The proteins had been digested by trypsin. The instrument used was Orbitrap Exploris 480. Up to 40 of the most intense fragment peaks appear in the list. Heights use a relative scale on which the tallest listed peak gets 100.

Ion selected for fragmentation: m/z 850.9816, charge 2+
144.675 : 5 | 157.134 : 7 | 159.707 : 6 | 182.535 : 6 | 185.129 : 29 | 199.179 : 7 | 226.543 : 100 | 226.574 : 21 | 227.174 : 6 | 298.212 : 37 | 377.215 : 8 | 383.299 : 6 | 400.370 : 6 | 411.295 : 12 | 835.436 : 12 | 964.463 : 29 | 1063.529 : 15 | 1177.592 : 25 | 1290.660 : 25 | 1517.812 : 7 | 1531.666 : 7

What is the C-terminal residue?
That is arginine (R).

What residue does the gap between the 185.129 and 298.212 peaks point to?
gap=113.083; residue=leucine or isoleucine (L/I); residue mass=113.084

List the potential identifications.
  AILILNVESSNAVTTR - confident

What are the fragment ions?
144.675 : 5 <?> | 157.134 : 7 <a(2)> | 159.707 : 6 <?> | 182.535 : 6 <?> | 185.129 : 29 <b(2)> | 199.179 : 7 <int(IL-CO)> | 226.543 : 100 <?> | 226.574 : 21 <?> | 227.174 : 6 <int(IL)> | 298.212 : 37 <b(3)> | 377.215 : 8 <y(3)> | 383.299 : 6 <a(4)> | 400.370 : 6 <?> | 411.295 : 12 <b(4)> | 835.436 : 12 <y(8)> | 964.463 : 29 <y(9)> | 1063.529 : 15 <y(10)> | 1177.592 : 25 <y(11)> | 1290.660 : 25 <y(12)> | 1517.812 : 7 <?> | 1531.666 : 7 <?>

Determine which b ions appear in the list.
b2, b3 and b4.

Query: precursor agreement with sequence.
Theoretical m/z = 850.9807, thus error = +1.1 ppm.